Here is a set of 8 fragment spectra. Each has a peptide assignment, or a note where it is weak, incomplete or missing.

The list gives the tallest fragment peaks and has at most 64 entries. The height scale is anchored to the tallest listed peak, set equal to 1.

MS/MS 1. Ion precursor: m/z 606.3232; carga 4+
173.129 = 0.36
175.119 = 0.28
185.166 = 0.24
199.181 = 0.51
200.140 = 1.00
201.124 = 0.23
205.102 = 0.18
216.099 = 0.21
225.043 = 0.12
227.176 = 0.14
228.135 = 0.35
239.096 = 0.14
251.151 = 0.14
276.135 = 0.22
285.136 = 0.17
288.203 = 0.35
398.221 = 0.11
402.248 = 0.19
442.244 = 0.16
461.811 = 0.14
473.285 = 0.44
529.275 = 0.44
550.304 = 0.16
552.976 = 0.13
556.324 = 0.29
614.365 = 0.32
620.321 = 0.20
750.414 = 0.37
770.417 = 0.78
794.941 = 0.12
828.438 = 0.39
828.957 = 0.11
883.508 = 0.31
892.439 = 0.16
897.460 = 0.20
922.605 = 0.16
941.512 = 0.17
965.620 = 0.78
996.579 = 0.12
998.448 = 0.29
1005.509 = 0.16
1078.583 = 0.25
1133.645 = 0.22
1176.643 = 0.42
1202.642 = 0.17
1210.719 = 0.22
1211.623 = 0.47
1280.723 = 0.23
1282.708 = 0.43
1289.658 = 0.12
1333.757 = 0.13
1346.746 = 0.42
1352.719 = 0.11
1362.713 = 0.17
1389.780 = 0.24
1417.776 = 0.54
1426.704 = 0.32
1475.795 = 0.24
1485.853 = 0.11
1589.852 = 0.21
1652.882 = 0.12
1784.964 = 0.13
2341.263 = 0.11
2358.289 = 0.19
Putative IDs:
1) GRLDSIQLLHFHLGSQM[+15.9949]ANIR, probability 99%
Mods: oxidation on M17 | Precursor mass error: -2.6 ppm
Annotation:
175.119	y1
288.203	y2
402.248	y3
473.285	y4
620.321	y5
892.439	y8
1005.509	y9
1289.658	y11
1426.704	y12
1652.882	y14
442.244	b4
529.275	b5
770.417	b7
883.508	b8
996.579	b9
1133.645	b10
1280.723	b11
1417.776	b12
556.324	y5-CH4SO
828.438	y8-CH4SO
1078.583	y10-CH4SO
1362.713	y12-CH4SO
1475.795	y13-CH4SO
828.957	b15-H2O(2+)
1784.964	b16-H2O
1389.780	a12
398.221	internal LHF

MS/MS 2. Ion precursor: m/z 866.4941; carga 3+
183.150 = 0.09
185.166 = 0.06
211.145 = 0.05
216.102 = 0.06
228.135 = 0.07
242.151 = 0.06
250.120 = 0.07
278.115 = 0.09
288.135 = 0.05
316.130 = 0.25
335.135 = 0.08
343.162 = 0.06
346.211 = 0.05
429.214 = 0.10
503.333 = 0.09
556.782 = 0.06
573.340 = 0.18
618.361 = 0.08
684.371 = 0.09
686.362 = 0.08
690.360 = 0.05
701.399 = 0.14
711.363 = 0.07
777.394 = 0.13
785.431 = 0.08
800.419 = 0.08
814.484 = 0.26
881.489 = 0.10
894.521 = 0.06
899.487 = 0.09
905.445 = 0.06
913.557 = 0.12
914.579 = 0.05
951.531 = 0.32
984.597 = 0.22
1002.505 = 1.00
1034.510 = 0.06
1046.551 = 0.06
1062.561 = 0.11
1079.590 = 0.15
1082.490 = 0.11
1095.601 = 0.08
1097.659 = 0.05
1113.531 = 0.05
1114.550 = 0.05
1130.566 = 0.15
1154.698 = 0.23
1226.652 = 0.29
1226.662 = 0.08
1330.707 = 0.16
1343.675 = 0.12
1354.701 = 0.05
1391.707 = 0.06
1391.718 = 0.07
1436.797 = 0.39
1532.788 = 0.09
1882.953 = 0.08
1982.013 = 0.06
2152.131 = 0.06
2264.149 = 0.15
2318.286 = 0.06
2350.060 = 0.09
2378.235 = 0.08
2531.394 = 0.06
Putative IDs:
1) VKEGDTVAVFGLGGIGLAVIQGAVQAK, probability 90%
Mods: none | Precursor mass error: +0.6 ppm
Annotation:
346.211	y3
573.340	y6
701.399	y7
814.484	y8
913.557	y9
984.597	y10
1154.698	y12
800.419	b8
899.487	b9
1046.551	b10
1330.707	b14
684.371	y7-NH3
211.145	b2-NH3
228.135	internal GLG
242.151	internal GLA

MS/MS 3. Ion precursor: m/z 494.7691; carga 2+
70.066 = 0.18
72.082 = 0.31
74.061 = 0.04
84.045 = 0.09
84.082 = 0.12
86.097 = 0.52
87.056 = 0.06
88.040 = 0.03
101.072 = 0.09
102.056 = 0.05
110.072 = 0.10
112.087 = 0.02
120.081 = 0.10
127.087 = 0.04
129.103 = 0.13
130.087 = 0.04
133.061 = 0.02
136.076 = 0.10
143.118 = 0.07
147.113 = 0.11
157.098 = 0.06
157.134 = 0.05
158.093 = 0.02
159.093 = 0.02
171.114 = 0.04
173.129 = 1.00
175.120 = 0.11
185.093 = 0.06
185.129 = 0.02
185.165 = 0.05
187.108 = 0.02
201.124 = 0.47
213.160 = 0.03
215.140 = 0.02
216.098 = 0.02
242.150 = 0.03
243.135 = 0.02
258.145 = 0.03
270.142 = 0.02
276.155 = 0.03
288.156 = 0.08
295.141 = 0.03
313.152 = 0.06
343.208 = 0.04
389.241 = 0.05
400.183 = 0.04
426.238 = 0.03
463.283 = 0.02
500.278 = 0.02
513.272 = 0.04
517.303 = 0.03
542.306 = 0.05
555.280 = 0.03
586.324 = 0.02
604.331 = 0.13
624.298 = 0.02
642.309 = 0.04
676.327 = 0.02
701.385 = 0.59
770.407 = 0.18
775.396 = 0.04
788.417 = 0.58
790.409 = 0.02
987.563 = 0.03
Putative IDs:
1) SLSPSQLEK, probability 99%
Mods: none | Precursor mass error: -0.0 ppm | From protein: Glycosyltransferase family 9 protein (HWQ14_04115, A0A7H8UDS7)
Annotation:
147.113	y1
276.155	y2
389.241	y3
517.303	y4
604.331	y5
701.385	y6
788.417	y7
201.124	b2
288.156	b3
129.103	y1-H2O
130.087	y1-NH3
258.145	y2-H2O
500.278	y4-NH3
586.324	y5-H2O
770.407	y7-H2O
270.142	b3-H2O
173.129	a2
157.098	internal SP-CO
185.093	internal SP
215.140	internal LE-CO
216.098	internal SQ
242.150	internal QL
243.135	internal LE
295.141	internal PSQ-H2O
313.152	internal PSQ
400.183	internal SPSQ
426.238	internal PSQL
555.280	internal PSQLE
70.066	P immonium
84.045	E-H2O immonium
84.082	K-NH3 immonium
86.097	L/I immonium
101.072	Q immonium
102.056	E immonium

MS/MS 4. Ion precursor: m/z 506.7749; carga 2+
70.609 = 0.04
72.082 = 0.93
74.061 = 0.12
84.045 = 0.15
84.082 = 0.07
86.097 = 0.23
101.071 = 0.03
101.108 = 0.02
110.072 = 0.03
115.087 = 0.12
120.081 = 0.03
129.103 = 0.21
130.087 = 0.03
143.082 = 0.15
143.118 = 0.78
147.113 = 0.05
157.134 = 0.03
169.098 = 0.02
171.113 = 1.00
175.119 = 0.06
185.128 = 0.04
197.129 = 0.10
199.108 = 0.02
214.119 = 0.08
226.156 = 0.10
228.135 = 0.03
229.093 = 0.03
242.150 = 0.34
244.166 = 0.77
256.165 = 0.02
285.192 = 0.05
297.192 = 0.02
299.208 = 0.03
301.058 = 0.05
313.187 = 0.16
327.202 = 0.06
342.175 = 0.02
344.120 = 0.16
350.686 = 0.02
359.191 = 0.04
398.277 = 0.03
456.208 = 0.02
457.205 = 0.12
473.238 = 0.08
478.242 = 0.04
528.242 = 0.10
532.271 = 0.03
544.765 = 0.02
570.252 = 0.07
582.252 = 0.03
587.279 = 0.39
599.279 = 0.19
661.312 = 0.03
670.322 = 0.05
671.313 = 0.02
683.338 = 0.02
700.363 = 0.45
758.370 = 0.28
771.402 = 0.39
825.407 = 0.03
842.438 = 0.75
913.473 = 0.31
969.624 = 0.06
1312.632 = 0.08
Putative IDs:
1) VAAAINNDPK, probability 99%
Mods: none | Precursor mass error: +0.3 ppm
Annotation:
147.113	y1
244.166	y2
359.191	y3
473.238	y4
587.279	y5
700.363	y6
350.686	y6(2+)
771.402	y7
842.438	y8
913.473	y9
171.113	b2
242.150	b3
313.187	b4
129.103	y1-H2O
130.087	y1-NH3
226.156	y2-H2O
456.208	y4-NH3
570.252	y5-NH3
683.338	y6-NH3
342.175	y6-NH3(2+)
825.407	y8-NH3
143.118	a2
285.192	a4
115.087	internal AA-CO
143.082	internal AA
157.134	internal AI-CO
185.128	internal AI
214.119	internal AAA
228.135	internal IN
229.093	internal NN
256.165	internal AAI
327.202	internal AAAI
344.120	internal NND
457.205	internal INND
72.082	V immonium
84.082	K-NH3 immonium
86.097	L/I immonium
101.108	K immonium

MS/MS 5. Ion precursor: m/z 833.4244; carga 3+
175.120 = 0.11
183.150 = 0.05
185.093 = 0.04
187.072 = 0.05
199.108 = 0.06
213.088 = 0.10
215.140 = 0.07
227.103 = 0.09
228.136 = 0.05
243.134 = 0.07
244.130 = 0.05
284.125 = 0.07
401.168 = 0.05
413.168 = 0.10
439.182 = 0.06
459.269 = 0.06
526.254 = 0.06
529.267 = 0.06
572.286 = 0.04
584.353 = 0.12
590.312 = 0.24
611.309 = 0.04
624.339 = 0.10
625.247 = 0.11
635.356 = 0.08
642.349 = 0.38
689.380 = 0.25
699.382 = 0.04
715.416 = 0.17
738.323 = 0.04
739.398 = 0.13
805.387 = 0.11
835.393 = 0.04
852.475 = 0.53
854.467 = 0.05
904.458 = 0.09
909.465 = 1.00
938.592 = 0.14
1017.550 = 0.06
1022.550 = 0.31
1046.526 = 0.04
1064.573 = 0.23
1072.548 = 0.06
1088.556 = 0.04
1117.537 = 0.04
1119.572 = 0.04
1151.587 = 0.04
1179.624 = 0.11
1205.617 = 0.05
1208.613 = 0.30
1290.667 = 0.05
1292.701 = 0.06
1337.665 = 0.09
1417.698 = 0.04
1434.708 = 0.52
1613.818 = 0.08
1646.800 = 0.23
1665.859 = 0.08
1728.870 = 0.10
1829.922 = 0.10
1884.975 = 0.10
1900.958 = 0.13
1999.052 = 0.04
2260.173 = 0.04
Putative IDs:
1) ADVDKLPIPDPEGELGYVMNAVR, probability 99%
Mods: none | Precursor mass error: -0.4 ppm | From protein: Uroporphyrinogen decarboxylase (hemE, A0A7H8UA90)
Annotation:
175.120	y1
459.269	y4
590.312	y5
689.380	y6
909.465	y8
1022.550	y9
1151.587	y10
1208.613	y11
1337.665	y12
1434.708	y13
187.072	b2
401.168	b4
529.267	b5
642.349	b6
739.398	b7
852.475	b8
1064.573	b10
1290.667	b12
1417.698	y13-NH3
1205.617	y22-NH3(2+)
624.339	b6-H2O
185.093	internal PD-CO
199.108	internal PE-CO
213.088	internal PD
215.140	internal EL-CO
227.103	internal PE
243.134	internal EL
244.130	internal DK
284.125	internal PEG
413.168	internal PEGE
439.182	internal PDPE
526.254	internal PEGEL
625.247	internal PDPEGE

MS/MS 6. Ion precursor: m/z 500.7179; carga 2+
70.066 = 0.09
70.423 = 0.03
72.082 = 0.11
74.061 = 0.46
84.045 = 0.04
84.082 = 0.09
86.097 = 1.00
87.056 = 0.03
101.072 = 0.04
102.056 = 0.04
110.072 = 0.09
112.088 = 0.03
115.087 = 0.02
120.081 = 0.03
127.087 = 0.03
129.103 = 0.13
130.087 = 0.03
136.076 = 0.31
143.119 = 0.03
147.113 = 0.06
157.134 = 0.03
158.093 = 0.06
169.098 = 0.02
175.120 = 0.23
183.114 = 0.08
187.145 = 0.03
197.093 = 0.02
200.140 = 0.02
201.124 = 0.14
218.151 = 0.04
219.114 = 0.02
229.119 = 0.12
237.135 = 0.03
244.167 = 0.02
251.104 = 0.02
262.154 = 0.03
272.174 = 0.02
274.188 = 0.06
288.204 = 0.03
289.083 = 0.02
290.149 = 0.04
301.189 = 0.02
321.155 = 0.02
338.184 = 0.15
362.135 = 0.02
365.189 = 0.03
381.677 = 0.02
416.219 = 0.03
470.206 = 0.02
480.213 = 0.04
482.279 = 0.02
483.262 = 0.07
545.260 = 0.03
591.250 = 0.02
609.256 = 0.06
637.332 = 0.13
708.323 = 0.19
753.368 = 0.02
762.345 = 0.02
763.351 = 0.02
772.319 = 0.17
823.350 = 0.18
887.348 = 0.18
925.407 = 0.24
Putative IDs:
1) IDYEDM[+15.9949]AK, probability 99%
Mods: oxidation on M6 | Precursor mass error: -0.7 ppm
Annotation:
147.113	y1
218.151	y2
365.189	y3
480.213	y4
609.256	y5
772.319	y6
887.348	y7
229.119	b2
129.103	y1-H2O
130.087	y1-NH3
200.140	y2-H2O
301.189	y3-CH4SO
545.260	y5-CH4SO
591.250	y5-H2O
708.323	y6-CH4SO
823.350	y7-CH4SO
201.124	a2
84.045	E-H2O immonium
84.082	K-NH3 immonium
86.097	L/I immonium
102.056	E immonium
136.076	Y immonium

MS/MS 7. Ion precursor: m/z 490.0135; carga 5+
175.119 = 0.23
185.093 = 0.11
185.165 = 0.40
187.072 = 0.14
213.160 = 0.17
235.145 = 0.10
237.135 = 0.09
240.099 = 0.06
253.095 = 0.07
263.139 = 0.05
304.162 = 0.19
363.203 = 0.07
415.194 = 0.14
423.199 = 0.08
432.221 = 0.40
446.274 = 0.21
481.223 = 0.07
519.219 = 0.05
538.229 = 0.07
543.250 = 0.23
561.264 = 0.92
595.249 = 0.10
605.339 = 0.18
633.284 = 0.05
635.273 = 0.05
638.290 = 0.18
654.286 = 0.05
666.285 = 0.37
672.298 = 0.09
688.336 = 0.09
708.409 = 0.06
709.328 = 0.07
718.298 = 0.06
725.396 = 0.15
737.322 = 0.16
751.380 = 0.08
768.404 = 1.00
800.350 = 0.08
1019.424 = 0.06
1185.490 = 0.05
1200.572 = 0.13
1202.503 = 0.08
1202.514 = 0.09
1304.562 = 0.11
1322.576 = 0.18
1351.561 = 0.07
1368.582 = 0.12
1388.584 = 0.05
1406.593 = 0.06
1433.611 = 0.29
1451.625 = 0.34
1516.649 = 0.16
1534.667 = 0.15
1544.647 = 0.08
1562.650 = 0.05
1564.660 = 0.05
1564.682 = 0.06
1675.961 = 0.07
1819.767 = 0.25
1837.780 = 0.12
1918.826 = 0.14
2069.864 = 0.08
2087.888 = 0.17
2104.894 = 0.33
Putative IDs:
1) NM[+15.9949]GYASLGWEPEEGWYAGADAR, probability 55%
Annotation:
175.119	y1
432.221	y4
1351.561	b12
415.194	y4-NH3
543.250	y6-NH3
1304.562	y12-NH3
1433.611	y13-NH3

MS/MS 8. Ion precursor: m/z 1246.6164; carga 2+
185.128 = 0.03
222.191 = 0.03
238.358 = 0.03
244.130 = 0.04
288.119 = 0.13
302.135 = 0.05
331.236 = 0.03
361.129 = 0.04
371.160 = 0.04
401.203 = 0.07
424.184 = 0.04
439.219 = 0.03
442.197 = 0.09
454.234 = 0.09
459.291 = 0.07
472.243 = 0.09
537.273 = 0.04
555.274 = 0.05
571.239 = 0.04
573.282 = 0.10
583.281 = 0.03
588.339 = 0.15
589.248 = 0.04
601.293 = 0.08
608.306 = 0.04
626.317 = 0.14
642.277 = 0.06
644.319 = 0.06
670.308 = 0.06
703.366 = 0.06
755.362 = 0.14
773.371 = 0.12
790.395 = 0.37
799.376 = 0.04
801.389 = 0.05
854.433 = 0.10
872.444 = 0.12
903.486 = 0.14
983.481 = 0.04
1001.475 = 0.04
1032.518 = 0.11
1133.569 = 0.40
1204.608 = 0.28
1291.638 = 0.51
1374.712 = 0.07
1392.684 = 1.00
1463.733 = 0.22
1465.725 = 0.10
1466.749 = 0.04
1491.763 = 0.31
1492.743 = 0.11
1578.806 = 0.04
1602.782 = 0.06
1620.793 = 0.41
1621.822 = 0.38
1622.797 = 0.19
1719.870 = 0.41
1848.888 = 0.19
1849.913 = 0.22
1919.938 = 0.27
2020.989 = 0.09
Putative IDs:
1) ALSEATAEVEVTSATELSDEQLAK, probability 99%
Mods: none | Precursor mass error: +0.2 ppm | From protein: ATP synthase subunit delta (atpH, A0A0A6GNG8)
Annotation:
331.236	y3
459.291	y4
588.339	y5
703.366	y6
790.395	y7
903.486	y8
1032.518	y9
1133.569	y10
1204.608	y11
1291.638	y12
1392.684	y13
1491.763	y14
1620.793	y15
1719.870	y16
1848.888	y17
1919.938	y18
2020.989	y19
185.128	b2
401.203	b4
472.243	b5
573.282	b6
644.319	b7
773.371	b8
872.444	b9
1001.475	b10
1602.782	y15-H2O
454.234	b5-H2O
555.274	b6-H2O
626.317	b7-H2O
755.362	b8-H2O
854.433	b9-H2O
983.481	b10-H2O
244.130	internal ATA
288.119	internal SEA
302.135	internal EAT

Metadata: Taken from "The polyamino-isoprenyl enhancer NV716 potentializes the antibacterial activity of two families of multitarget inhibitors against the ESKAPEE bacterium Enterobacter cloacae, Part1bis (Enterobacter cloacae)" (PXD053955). Material from Enterobacter cloacae was analysed. The protein sample was treated with trypsin for digestion. Source instrument: Q Exactive Plus. Fragments with a clear isotope pattern were recalculated as singly charged ions.